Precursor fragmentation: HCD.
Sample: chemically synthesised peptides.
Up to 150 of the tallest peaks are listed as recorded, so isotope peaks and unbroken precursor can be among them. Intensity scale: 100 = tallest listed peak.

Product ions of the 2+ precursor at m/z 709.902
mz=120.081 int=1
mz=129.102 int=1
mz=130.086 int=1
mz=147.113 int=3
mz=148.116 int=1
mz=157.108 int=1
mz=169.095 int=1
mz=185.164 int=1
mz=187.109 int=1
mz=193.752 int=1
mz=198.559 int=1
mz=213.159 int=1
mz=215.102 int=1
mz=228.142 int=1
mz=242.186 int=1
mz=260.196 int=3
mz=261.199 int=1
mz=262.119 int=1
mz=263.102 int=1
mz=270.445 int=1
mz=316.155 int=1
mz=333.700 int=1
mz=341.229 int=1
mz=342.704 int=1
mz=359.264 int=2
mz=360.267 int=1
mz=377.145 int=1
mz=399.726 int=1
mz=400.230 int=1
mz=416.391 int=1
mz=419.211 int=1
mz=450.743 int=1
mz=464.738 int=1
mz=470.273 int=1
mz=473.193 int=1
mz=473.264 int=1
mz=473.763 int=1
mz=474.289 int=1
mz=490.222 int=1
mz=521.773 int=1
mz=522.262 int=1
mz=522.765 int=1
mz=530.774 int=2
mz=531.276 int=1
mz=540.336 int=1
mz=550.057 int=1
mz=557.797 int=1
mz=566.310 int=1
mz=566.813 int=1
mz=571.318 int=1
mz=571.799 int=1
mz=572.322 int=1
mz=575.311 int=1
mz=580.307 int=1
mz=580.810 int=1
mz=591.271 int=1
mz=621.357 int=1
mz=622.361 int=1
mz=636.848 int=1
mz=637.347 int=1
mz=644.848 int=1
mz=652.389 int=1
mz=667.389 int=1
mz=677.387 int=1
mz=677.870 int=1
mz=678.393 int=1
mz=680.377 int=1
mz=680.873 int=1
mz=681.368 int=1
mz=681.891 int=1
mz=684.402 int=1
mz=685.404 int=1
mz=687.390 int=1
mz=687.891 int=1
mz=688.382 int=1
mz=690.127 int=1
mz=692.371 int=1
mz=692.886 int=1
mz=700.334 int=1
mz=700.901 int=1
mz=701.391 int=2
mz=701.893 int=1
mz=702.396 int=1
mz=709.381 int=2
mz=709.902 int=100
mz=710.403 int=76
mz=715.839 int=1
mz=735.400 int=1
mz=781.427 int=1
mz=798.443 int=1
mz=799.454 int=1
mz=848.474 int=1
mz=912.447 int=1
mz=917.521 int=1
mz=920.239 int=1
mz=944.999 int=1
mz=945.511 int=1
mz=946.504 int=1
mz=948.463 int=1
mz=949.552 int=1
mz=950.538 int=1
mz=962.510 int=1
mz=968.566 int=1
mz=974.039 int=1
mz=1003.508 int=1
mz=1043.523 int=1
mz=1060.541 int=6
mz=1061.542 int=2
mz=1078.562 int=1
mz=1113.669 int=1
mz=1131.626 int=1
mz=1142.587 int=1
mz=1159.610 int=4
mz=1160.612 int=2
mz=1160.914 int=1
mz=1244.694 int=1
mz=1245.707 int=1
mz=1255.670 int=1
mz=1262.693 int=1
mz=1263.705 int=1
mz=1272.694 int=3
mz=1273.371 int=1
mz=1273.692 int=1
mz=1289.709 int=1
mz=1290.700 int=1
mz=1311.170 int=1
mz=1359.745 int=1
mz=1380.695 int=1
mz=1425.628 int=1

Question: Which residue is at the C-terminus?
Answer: Lysine, written K.

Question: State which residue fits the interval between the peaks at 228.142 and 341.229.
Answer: Spacing 113.087 -> leucine or isoleucine (L/I), residue mass 113.084.

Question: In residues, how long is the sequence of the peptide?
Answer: The peptide has 12 residues.

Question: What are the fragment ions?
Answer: 147.113 is y1 | 260.196 is y2 | 359.264 is y3 | 474.289 is y4 | 621.357 is y5 | 735.400 is y6 | 848.474 is y7 | 1078.562 is y9 | 1262.693 is y11 | 228.142 is b2 | 341.229 is b3 | 470.273 is b4 | 571.318 is b5 | 684.402 is b6 | 342.704 is b6^2+ | 798.443 is b7 | 399.726 is b7^2+ | 945.511 is b8 | 473.264 is b8^2+ | 1060.541 is b9 | 530.774 is b9^2+ | 1159.610 is b10 | 580.307 is b10^2+ | 1272.694 is b11 | 636.848 is b11^2+ | 129.102 is y1-18 | 130.086 is y1-17 | 242.186 is y2-18 | 1244.694 is y11-18 | 333.700 is b6-18^2+ | 781.427 is b7-17 | 1043.523 is b9-17 | 521.773 is b9-18^2+ | 522.262 is b9-17^2+ | 1142.587 is b10-17 | 571.799 is b10-17^2+ | 1255.670 is b11-17 | 917.521 is a8 | 700.901 is precursor-18^2+ | 701.391 is precursor-17^2+ | 709.902 is precursor^2+ | 185.164 is internal-VI-28 | 187.109 is internal-DV-28 | 213.159 is internal-VI | 215.102 is internal-DV | 262.119 is internal-NF | 263.102 is internal-FD | 377.145 is internal-NFD | 120.081 is imm. F | 148.116 is y1 isotope | 261.199 is y2 isotope | 360.267 is y3 isotope | 400.230 is b7^2+ isotope | 473.763 is b8^2+ isotope | 522.765 is b9-17^2+ isotope | 531.276 is b9^2+ isotope | 572.322 is b5 isotope | 580.810 is b10^2+ isotope | 622.361 is y5 isotope | 637.347 is b11^2+ isotope | 685.404 is b6 isotope | 701.893 is precursor-17^2+ isotope | 702.396 is precursor-17^2+ 2nd isotope | 710.403 is precursor^2+ isotope | 1061.542 is b9 isotope | 1160.612 is b10 isotope | 1245.707 is y11-18 isotope | 1263.705 is y11 isotope | 1273.692 is b11 isotope

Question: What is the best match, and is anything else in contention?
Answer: RALETLNFDVIK, probability 99%

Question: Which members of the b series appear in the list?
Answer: b2, b3, b4, b5, b6, b7, b8, b9, b10 and b11.

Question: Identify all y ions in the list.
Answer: y1, y2, y3, y4, y5, y6, y7, y9 and y11.